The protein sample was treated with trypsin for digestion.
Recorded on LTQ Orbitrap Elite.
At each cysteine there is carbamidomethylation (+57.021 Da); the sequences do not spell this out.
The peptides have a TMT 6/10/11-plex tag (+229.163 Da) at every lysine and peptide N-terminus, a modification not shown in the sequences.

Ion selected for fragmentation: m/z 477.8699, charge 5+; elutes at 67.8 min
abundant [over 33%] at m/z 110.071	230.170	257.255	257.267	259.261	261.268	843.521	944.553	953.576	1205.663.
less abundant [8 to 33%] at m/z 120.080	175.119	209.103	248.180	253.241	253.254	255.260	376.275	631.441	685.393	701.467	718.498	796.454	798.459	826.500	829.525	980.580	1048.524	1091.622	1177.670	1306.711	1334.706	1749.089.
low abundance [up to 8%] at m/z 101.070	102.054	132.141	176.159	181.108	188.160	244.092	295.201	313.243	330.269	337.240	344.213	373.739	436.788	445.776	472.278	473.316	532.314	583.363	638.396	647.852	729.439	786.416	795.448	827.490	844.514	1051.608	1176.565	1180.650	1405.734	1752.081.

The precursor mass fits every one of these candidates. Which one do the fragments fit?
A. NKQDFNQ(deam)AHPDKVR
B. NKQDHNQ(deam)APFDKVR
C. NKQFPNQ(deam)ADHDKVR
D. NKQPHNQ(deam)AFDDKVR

The answer is A. How many b and y ions does each candidate match? 16 for A, 7 for B, 6 for C and 9 for D.

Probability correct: 0.95
Peak annotations: 175.119 -> y1, 631.441 -> y3, 373.739 -> y4^2+, 843.521 -> y5, 980.580 -> y6, 1051.608 -> y7, 1180.650 -> y8, 647.852 -> y9^2+, 344.213 -> b1, 701.467 -> b2, 829.525 -> b3, 944.553 -> b4, 1091.622 -> b5, 1205.663 -> b6, 1334.706 -> b7, 1405.734 -> b8, 729.439 -> y4-NH3, 826.500 -> y5-NH3, 1177.670 -> a6, 1306.711 -> a7, 181.108 -> int AH-CO, 209.103 -> int AH, 244.092 -> int QD, 101.070 -> Imm-Q, 110.071 -> Imm-H, 120.080 -> Imm-F, 230.170 -> tag ion